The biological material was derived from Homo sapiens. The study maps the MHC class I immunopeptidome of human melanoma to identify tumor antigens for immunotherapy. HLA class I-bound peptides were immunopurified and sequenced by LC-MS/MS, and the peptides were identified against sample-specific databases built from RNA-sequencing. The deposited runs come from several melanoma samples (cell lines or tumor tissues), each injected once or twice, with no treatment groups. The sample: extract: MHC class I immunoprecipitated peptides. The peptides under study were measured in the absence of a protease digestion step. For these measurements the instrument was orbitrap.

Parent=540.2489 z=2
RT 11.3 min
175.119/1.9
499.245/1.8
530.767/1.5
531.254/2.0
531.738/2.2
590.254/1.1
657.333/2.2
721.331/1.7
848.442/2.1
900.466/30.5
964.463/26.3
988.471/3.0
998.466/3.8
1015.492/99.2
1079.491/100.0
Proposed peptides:
* DSRSGSPM[+15.9949]AR (90%)
Formula: C40H70N16O17S
Intensity explained: 60%
Taxon: Homo sapiens
What each peak is:
175.119: y1
721.331: y7
964.463: y9
590.254: b6
657.333: y7-CH4SO
900.466: y9-CH4SO
531.254: p-H2O²⁺
531.738: p-NH3²⁺
1079.491: p